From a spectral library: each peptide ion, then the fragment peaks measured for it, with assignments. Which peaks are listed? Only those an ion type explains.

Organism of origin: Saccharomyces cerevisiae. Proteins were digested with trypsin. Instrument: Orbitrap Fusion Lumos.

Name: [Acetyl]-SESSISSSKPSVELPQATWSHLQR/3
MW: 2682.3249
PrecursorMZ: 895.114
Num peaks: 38
175.119 16 y1
198.124 6 internal PQ-CO
216.134 6 internal SK
226.119 16 internal PQ
241.082 15 b2-H2O
297.155 9 internal PQA
328.114 12 b3-H2O
398.203 8 internal PQAT
413.203 9 internal PSVE
415.146 35 b4-H2O
416.262 7 y3
433.156 6 b4
526.287 7 internal PSVEL
528.230 22 b5-H2O
546.240 6 b5
553.320 11 y4
603.811 7 y10-NH3^2
612.318 44 y10^2
633.271 10 b6
640.354 24 y5
668.864 6 y11^2
826.432 28 y6
874.955 8 y15^2
875.459 10 y15^2 isotope
927.480 41 y7
982.520 6 y17^2
998.517 45 y8
1069.555 18 y19^2
1109.550 8 y9-NH3
1126.576 24 y9
1205.616 7 y10-H2O
1206.609 9 y10-NH3
1223.629 100 y10
1336.716 9 y11
1347.626 19 b13
1460.712 14 b14
1465.753 7 y12
1748.912 12 y15
Assignment confidence: 99%

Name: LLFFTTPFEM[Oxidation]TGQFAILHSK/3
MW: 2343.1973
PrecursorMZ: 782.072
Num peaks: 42
110.071 8 imm H
120.081 50 imm F
129.102 17 y1-H2O
147.112 7 y1
199.180 75 a2
217.133 7 internal PF-CO
227.175 56 b2
233.164 15 internal LF-CO
234.145 13 y2
245.128 7 internal PF
261.159 13 internal LF
267.149 21 internal FF-CO
295.144 15 internal FF
371.204 23 y3
374.171 11 internal PFE
374.243 18 b3
484.287 27 y4
597.373 11 y5
668.409 17 y6
779.408 19 y14-CH4SO^2
802.401 17 y14-H2O^2
802.900 19 y14-NH3^2
811.406 100 y14^2
815.478 21 y7
852.921 7 y15-H2O^2
861.930 24 y15^2
903.446 6 y16-H2O^2
912.450 12 y16^2
912.954 14 y16^2 isotope
943.533 7 y8
977.473 7 y17-NH3^2
985.989 7 y17^2
986.485 11 y17^2 isotope
1000.560 26 y9
1101.606 20 y10
1184.646 9 y11-CH4SO
1248.645 15 y11
1377.683 9 y12
1557.802 9 y14-CH4SO
1558.805 10 y14-CH4SO isotope
1621.803 15 y14
1622.804 18 y14 isotope
Assignment confidence: 99%

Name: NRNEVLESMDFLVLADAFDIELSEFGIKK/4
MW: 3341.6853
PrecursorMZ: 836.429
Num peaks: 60
120.081 44 imm F
129.102 7 y1-H2O
185.165 22 internal VL-CO
213.160 21 internal VL
233.165 8 internal FL-CO
235.108 10 internal DF-CO
243.134 12 internal LE
247.075 8 internal MD
258.108 12 internal ADA
261.159 11 internal FL
263.102 14 internal DF
275.207 15 y2
300.155 15 internal LAD
334.107 28 internal SMD
334.140 9 internal DAF
371.192 10 internal LADA
376.186 19 internal DFL
399.223 8 internal VLAD
445.313 15 y4
449.167 11 internal DAFD
462.730 8 b8-H2O^2
463.148 11 internal ESMD
471.736 12 b8^2
475.254 10 internal DFLV
514.237 30 b4
592.382 20 y5
594.770 26 b10^2
613.305 69 b5
668.304 17 b11^2
698.396 9 a6
713.386 10 y12^2
721.426 13 y6
724.845 9 b12^2
726.390 75 b6
748.904 16 y13^2
806.418 34 y14^2
808.457 42 y7
827.438 7 a7
841.936 75 y15^2
855.433 82 b7
898.478 88 y16^2
921.541 40 y8
924.453 30 b8-H2O
942.465 44 b8
948.012 68 y17^2
1004.556 26 y18^2
1050.584 73 y9
1073.505 13 b9
1078.089 11 y19^2
1135.604 11 y20^2
1163.668 39 y10
1188.532 100 b10
1278.694 56 y11
1335.600 37 b11
1425.764 32 y12
1448.684 16 b12
1496.802 16 y13
1611.828 19 y14
1682.864 19 y15
1795.947 10 y16
Assignment confidence: 99%